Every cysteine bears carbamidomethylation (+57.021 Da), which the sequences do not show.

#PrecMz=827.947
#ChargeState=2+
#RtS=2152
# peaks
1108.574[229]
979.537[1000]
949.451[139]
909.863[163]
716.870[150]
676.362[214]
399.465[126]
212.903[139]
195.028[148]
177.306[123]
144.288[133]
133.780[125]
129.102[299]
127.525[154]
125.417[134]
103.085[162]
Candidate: ISFAKEPHVEQITR, 60%
Annotation: 979.537 [y8], 1108.574 [y9], 676.362 [b6]

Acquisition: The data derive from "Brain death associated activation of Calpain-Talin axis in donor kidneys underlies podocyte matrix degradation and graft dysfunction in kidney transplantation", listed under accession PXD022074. The sample comes from Homo sapiens. The sample: run type: fraction series; material: kidney cortex biopsy, pooled; fraction: gel slice 20. The sample was digested using trypsin. For these measurements the instrument was Q Exactive HF.